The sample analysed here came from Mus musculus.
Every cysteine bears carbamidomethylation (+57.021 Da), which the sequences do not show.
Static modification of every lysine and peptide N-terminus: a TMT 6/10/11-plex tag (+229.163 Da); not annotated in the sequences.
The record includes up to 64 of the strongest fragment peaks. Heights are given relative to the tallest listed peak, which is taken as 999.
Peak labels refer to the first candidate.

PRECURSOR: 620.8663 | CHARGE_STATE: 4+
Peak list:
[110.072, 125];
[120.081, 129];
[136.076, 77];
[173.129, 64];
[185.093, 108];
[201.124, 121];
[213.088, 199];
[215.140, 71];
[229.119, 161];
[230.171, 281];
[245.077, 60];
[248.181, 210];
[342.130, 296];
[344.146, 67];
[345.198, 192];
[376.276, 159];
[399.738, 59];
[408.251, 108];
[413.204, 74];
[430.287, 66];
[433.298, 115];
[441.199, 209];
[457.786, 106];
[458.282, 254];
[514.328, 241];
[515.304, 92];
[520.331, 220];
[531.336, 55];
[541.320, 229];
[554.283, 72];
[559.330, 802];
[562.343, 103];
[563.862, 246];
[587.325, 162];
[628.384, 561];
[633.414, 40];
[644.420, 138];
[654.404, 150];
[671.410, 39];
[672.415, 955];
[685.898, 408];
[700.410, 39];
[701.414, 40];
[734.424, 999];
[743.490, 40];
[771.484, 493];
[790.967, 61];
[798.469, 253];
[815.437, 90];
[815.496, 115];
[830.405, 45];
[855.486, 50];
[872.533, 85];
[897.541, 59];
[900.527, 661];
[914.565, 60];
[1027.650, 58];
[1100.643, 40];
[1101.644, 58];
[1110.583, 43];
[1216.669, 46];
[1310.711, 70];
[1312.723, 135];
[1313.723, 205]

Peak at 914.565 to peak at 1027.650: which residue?
A residue mass of 113.084, that of leucine or isoleucine (L/I), matches the observed gap of 113.085.

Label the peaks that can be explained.
376.28 -> y1; 562.34 -> y3; 815.50 -> y5; 408.25 -> y5^2; 914.57 -> y6; 457.79 -> y6^2; 1027.65 -> y7; 514.33 -> y7^2; 563.86 -> y8^2; 628.38 -> y9^2; 685.90 -> y10^2; 734.42 -> y11^2; 790.97 -> y12^2; 855.49 -> y13^2; 345.20 -> b1; 458.28 -> b2; 559.33 -> b3; 672.42 -> b4; 771.48 -> b5; 900.53 -> b6; 701.41 -> y4-17; 798.47 -> y5-17; 399.74 -> y5-17^2; 897.54 -> y6-17; 541.32 -> b3-18; 654.40 -> b4-18; 430.29 -> a2; 531.34 -> a3; 644.42 -> a4; 743.49 -> a5; 872.53 -> a6; 185.09 -> internal-PD-28; 201.12 -> internal-VE-28; 213.09 -> internal-PD; 215.14 -> internal-LT; 229.12 -> internal-VE; 245.08 -> internal-DE; 342.13 -> internal-PDE; 344.15 -> internal-DEV; 441.20 -> internal-PDEV; 554.28 -> internal-PDEVI; 230.17 -> tag ion

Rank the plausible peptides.
N[Deamidated]LTIVELPDEVIVPRGEK
Estimated probability: 0.99
Alternative assignments: none

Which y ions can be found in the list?
y1, y3, y5, y6, y7, y8, y9, y10, y11, y12 and y13.

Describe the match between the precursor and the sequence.
The computed m/z is 620.8649; the error is therefore +2.3 ppm.

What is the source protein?
Cystinosin (Ctns, P57757), residues 66 to 83.

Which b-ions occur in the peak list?
b1, b2, b3, b4, b5 and b6.